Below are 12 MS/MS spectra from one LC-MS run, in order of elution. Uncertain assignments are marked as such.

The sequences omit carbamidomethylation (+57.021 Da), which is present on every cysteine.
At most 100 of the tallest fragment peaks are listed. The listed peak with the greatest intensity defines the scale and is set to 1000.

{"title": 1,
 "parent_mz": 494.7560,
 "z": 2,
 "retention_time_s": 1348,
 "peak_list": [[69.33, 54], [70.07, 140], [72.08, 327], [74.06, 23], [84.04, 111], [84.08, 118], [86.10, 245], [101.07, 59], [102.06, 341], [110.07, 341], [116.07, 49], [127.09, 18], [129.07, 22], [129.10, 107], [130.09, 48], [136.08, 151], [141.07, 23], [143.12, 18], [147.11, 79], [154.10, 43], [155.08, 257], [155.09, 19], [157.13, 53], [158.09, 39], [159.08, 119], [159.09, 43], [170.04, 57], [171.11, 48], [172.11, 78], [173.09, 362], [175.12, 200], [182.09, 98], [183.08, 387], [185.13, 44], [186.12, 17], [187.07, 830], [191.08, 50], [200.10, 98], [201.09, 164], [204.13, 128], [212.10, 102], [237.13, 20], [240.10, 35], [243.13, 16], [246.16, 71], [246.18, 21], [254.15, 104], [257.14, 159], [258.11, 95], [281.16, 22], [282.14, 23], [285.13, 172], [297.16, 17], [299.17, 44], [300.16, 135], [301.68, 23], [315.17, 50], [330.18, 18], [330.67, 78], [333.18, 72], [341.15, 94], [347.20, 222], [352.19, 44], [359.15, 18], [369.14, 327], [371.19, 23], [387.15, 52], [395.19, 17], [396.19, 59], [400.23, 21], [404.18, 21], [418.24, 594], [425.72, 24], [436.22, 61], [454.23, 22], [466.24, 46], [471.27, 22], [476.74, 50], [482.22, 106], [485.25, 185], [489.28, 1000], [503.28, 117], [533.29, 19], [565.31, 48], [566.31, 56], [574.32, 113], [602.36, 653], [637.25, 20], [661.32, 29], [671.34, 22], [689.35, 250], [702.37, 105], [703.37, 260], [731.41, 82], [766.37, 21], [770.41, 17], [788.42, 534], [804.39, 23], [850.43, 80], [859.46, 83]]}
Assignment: EAGELAATGR[Methyl] (0.50); something unlisted (0.50)
Fragment matches: 74.06 imm T, 84.04 imm E-H2O, 86.10 imm L/I, 101.07 internal AG-CO, 102.06 a1, 129.07 internal AG, 141.07 internal TG-H2O, 157.13 internal LA-CO, 159.08 internal TG, 172.11 y1-NH3, 173.09 a2, 183.08 b2-H2O, 185.13 internal LA, 187.07 internal GE, 201.09 b2, 240.10 b3-H2O, 243.13 internal EL, 246.16 y2, 258.11 b3, 282.14 internal GEL-H2O, 300.16 internal GEL, 301.68 y6++, 330.18 y3-NH3, 347.20 y3, 359.15 a4, 369.14 b4-H2O, 371.19 internal AGEL, 387.15 b4, 400.23 y4-H2O, 418.24 y4, 471.27 y5-H2O, 482.22 b5-H2O, 489.28 y5, 602.36 y6, 731.41 y7, 770.41 y8-H2O, 788.42 y8, 859.46 y9

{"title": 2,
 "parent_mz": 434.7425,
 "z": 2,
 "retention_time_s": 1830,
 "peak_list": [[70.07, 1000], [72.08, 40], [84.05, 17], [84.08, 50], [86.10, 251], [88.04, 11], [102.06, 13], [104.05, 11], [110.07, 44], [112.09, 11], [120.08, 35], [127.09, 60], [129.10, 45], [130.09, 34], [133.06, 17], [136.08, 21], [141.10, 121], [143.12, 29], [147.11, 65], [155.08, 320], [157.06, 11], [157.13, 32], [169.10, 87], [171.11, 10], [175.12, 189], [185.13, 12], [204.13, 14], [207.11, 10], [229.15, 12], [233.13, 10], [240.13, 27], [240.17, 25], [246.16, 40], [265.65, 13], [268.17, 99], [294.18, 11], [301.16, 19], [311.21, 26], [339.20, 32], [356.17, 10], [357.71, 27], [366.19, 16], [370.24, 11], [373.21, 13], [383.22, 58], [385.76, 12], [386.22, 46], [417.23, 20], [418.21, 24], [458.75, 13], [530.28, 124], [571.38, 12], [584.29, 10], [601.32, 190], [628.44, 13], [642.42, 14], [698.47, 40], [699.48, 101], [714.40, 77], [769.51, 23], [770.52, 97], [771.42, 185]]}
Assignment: PGIAFAHR (0.70); something unlisted (0.30)
Fragment matches: 70.07 imm P, 86.10 imm L/I, 110.07 imm H, 112.09 imm R-NH3, 120.08 imm F, 127.09 a2, 143.12 internal GI-CO, 155.08 b2, 157.13 internal IA-CO, 171.11 internal GI, 175.12 y1, 185.13 internal IA, 240.17 a3, 265.65 y4++, 268.17 b3, 301.16 y5++, 311.21 a4, 339.20 b4, 356.17 internal FAH, 357.71 y6++, 366.19 y3-NH3, 383.22 y3, 386.22 y7++, 530.28 y4, 584.29 y5-NH3, 601.32 y5, 714.40 y6, 771.42 y7

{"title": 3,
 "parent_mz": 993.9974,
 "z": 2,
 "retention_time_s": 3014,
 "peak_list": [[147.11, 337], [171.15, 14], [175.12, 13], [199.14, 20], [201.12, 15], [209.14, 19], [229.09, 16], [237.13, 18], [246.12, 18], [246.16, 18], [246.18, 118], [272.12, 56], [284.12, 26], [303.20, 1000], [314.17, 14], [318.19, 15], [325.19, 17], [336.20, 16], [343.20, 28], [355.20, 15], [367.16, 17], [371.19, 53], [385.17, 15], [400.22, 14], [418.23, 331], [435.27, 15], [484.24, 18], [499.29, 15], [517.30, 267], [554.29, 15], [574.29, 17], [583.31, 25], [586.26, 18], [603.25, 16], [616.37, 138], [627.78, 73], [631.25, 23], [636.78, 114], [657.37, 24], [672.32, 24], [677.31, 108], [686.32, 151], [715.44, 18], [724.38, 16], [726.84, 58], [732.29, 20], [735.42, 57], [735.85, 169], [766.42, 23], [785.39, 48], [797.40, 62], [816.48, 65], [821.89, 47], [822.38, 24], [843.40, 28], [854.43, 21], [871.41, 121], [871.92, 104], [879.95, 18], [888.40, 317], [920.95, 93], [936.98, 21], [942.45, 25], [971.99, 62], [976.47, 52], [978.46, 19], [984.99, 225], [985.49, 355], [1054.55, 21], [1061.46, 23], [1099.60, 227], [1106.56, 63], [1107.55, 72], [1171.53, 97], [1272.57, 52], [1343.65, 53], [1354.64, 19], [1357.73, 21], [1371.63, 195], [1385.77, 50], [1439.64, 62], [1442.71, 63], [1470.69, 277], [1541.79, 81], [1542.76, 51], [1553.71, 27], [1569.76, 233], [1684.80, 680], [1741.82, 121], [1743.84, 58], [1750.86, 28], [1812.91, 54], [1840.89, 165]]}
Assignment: GGNCELT[Formyl]KPGETVVVDGVK (0.90)
Modified residues: formylation on T7
Molecular formula: C83H139N23O31S
Backbone bonds with an ion: 13 of 18
Residues the ladder does not order: C4-E5, T7-K8, P9-E11
Fragment matches: 147.11 y1, 171.15 internal VV-CO, 199.14 internal VV, 201.12 internal TV, 229.09 b3, 246.18 y2, 272.12 internal VDG, 284.12 internal PGE, 303.20 y3, 314.17 internal VVD, 371.19 internal VVDG, 385.17 internal PGET, 400.22 y4-H2O, 418.23 y4, 484.24 internal PGETV, 499.29 y5-H2O, 517.30 y5, 583.31 internal PGETVV, 586.26 b11++, 616.37 y6, 627.78 b12-H2O++, 631.25 b6, 636.78 b12++, 677.31 b13-H2O++, 686.32 b13++, 715.44 y7, 726.84 b14-H2O++, 735.42 y14++, 735.85 b14++, 785.39 b15++, 816.48 y8, 871.41 b17++, 879.95 y16++, 888.40 b8, 920.95 b18++, 936.98 y17++, 984.99 parent-H2O++, 985.49 parent-NH3++, 1099.60 y11, 1171.53 b11, 1272.57 b12, 1371.63 b13, 1470.69 b14, 1569.76 b15, 1684.80 b16, 1741.82 b17, 1840.89 b18

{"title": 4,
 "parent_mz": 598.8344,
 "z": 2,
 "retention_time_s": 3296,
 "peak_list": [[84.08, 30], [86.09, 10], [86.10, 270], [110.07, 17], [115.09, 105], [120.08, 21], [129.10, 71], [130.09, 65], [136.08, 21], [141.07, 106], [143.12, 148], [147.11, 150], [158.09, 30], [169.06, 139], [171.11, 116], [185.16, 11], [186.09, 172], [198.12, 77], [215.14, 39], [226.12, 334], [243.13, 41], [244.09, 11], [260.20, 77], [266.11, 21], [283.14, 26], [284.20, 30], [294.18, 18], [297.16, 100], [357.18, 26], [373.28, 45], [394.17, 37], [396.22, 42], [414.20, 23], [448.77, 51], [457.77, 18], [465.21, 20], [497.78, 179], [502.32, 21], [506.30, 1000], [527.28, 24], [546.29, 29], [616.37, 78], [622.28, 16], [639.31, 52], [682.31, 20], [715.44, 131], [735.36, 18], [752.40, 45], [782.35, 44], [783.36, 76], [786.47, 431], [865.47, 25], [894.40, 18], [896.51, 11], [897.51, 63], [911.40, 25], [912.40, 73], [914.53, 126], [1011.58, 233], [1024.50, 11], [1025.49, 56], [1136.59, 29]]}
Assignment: none found

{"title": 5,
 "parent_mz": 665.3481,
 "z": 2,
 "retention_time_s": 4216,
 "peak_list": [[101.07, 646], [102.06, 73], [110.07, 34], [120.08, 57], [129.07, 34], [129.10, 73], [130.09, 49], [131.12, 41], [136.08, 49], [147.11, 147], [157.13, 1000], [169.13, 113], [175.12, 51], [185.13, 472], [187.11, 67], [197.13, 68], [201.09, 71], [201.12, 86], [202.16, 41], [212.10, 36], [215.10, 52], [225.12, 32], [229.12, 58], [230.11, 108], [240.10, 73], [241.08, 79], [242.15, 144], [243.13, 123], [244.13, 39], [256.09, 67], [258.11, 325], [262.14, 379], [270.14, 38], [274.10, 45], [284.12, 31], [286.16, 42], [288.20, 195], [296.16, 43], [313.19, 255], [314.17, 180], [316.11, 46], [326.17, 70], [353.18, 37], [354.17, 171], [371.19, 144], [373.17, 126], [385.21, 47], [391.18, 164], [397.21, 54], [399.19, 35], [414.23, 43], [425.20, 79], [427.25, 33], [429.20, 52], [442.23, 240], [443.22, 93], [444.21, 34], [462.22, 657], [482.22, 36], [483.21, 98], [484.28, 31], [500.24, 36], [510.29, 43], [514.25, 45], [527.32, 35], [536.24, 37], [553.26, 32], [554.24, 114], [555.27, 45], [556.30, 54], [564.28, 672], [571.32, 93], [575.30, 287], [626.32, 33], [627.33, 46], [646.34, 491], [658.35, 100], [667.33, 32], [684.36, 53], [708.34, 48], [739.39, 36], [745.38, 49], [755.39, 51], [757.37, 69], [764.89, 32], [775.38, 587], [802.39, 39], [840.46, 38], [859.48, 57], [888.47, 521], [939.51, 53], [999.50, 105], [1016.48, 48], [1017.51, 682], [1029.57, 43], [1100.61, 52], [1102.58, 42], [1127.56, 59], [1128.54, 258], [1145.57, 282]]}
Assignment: unassigned

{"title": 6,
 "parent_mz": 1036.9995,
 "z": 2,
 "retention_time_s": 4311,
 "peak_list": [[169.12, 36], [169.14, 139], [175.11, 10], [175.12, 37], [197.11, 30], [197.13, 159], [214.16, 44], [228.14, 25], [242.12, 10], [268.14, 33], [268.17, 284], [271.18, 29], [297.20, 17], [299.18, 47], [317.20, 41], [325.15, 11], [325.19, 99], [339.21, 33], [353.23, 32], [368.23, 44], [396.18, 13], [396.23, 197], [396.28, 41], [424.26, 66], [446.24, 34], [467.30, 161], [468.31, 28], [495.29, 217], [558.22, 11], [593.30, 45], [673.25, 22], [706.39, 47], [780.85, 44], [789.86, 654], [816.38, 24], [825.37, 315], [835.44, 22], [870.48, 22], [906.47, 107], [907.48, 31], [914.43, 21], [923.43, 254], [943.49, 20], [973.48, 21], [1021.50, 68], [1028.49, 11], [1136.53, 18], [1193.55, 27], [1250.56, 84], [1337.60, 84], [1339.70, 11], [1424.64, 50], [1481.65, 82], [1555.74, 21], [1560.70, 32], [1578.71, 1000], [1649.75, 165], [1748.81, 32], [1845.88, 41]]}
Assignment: unknown

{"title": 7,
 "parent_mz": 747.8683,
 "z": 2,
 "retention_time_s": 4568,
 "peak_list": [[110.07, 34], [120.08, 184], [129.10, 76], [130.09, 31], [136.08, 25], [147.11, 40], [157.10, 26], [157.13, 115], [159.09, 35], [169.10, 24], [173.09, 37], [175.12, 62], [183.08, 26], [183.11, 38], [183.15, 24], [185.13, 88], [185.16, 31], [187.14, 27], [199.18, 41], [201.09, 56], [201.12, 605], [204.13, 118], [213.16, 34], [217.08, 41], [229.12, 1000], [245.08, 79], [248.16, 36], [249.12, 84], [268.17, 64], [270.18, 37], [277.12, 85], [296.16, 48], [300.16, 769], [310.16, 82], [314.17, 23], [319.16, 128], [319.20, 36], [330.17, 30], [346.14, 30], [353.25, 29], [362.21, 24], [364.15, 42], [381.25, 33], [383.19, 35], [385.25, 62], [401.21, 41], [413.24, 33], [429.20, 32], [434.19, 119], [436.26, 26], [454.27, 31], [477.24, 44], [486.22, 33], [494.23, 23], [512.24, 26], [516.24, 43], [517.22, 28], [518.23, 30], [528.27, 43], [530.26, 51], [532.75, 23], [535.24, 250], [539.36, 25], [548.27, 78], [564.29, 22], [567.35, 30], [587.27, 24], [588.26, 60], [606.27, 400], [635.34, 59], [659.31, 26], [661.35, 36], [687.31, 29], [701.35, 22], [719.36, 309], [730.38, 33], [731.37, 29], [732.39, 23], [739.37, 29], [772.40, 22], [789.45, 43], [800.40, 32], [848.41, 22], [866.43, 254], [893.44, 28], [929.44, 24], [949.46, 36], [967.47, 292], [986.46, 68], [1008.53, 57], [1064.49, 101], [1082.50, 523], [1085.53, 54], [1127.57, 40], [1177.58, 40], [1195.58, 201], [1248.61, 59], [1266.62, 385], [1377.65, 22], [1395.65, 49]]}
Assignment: no confident match

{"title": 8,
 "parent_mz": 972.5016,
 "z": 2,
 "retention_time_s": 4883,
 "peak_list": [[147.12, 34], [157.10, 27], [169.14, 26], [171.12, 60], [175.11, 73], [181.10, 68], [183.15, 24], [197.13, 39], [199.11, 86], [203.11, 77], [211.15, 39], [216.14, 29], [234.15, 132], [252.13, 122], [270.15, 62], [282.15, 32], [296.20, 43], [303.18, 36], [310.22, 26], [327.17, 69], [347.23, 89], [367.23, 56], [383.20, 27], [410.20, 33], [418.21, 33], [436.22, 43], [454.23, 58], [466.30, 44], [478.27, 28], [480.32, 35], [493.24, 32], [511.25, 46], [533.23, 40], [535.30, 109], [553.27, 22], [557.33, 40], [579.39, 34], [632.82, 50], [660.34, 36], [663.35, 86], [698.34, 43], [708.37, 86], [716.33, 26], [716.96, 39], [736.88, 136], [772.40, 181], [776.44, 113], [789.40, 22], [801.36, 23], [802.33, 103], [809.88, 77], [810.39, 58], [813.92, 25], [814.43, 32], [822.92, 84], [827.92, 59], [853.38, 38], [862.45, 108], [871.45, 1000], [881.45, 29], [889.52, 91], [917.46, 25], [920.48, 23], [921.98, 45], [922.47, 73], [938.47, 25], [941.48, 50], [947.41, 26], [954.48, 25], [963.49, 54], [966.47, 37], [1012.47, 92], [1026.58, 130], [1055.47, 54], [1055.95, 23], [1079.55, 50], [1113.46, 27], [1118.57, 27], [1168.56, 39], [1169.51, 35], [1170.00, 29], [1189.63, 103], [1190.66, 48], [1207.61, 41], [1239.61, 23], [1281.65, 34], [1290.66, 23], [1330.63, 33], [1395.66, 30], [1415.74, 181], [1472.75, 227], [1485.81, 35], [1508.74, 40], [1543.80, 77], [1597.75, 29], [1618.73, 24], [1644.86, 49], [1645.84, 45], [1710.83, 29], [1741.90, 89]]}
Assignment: not identified

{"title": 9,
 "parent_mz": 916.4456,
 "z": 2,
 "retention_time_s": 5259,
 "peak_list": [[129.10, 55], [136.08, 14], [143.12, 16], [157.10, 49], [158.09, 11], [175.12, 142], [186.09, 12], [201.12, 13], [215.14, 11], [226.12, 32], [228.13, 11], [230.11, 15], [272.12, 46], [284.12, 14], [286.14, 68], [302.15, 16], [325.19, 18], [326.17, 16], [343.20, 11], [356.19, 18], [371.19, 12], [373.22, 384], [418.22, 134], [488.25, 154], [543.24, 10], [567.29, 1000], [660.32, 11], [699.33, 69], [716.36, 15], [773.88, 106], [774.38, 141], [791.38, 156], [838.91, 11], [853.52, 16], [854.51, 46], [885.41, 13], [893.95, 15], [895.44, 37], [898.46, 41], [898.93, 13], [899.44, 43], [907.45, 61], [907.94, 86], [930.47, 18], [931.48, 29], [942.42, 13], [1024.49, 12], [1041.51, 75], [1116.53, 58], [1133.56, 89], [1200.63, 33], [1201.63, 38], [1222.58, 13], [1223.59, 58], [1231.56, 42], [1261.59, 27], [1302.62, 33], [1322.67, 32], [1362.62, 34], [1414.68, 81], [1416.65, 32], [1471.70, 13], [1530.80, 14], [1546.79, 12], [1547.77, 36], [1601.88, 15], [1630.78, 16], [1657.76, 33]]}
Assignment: unassigned

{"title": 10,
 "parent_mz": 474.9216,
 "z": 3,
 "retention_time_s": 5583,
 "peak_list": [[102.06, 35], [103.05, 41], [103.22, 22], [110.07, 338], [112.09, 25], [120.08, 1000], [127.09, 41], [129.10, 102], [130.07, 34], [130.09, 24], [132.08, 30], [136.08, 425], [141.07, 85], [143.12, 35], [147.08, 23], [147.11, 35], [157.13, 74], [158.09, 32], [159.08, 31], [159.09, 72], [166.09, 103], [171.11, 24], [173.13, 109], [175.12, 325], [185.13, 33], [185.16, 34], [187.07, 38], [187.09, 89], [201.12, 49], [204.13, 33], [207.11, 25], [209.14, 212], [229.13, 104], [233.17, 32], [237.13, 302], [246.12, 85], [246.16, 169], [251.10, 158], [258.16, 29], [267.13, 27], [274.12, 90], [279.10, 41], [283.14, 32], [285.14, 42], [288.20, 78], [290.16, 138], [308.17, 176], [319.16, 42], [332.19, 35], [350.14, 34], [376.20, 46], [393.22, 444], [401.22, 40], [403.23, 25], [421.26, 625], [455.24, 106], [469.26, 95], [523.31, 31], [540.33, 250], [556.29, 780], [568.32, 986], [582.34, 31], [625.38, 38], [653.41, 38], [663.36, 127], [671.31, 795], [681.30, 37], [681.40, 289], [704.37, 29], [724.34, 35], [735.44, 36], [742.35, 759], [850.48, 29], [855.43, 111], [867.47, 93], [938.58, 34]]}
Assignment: HVALFLADYFAR (0.99)
Modified residues: none
Molecular formula: C69H99N17O16
Backbone bonds with an ion: 10 of 11
Residues the ladder does not order: H1-V2
Fragment matches: 110.07 imm H, 112.09 imm R-NH3, 120.08 imm F, 136.08 imm Y, 143.12 internal VA-CO, 157.13 internal AL-CO, 158.09 y1-NH3, 159.08 internal AD-CO, 171.11 internal VA, 175.12 y1, 185.13 internal AL, 187.07 internal AD, 209.14 a2, 229.13 y2-NH3, 237.13 b2, 246.16 y2, 251.10 internal DY-CO, 279.10 internal DY, 290.16 b3-H2O, 308.17 b3, 350.14 internal ADY, 376.20 y3-NH3, 393.22 y3, 421.26 b4, 540.33 a5, 556.29 y4, 568.32 b5, 653.41 a6, 671.31 y5, 681.40 b6, 724.34 y6-H2O, 742.35 y6, 855.43 y7, 867.47 b8

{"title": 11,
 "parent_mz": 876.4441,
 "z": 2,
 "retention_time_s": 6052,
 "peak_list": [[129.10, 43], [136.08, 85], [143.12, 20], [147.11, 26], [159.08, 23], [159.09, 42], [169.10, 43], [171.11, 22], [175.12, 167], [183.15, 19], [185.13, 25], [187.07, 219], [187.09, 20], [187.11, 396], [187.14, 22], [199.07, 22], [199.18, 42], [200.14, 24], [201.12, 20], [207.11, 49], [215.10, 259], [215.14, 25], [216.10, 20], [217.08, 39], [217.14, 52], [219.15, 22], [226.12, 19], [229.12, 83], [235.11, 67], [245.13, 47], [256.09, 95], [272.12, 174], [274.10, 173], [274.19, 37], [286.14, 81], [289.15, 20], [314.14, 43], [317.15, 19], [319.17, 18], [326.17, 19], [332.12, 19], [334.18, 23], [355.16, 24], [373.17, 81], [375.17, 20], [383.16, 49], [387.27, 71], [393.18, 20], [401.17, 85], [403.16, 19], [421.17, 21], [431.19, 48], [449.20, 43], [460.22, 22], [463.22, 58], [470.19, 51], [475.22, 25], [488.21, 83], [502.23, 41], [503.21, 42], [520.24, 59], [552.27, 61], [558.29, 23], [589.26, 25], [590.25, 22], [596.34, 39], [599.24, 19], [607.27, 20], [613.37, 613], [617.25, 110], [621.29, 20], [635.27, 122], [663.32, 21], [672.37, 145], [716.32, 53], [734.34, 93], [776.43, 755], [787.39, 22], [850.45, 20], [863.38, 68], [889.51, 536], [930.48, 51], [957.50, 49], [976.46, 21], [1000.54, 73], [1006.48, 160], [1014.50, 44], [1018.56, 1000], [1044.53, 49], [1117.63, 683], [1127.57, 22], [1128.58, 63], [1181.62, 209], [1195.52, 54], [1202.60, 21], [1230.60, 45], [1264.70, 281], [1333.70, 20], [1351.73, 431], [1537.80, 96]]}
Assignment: unknown

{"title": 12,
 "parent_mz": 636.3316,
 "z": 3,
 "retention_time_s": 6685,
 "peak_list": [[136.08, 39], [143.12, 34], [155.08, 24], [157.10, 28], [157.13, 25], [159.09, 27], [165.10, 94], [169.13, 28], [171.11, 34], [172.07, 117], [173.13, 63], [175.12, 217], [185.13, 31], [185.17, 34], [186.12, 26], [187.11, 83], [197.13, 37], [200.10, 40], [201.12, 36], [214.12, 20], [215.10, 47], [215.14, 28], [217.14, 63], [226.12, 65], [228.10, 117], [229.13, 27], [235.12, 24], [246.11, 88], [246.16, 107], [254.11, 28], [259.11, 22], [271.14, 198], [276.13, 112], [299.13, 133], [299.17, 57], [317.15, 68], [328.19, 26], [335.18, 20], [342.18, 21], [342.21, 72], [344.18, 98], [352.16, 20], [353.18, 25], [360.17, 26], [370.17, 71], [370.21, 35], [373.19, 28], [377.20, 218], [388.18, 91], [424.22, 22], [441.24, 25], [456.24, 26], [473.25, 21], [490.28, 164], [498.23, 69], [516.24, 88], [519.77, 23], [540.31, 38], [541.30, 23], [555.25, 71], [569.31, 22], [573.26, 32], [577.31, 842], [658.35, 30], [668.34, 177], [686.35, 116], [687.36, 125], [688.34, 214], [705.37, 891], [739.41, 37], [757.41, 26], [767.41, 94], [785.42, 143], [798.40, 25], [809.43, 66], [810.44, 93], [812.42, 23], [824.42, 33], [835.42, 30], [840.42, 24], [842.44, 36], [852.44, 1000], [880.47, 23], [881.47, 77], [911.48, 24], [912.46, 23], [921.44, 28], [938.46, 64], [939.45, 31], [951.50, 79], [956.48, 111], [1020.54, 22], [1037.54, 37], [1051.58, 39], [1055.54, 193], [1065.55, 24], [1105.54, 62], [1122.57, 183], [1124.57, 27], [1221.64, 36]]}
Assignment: no reliable match

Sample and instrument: The analysed material came from Methylocystis hydrogenophila. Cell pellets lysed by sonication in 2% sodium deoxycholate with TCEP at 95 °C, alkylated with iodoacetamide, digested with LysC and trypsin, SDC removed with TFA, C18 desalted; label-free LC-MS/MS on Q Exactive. Sample details: strain: SC2; material: cells. Protein cleavage by trypsin. What were the spectra measured on? Q Exactive.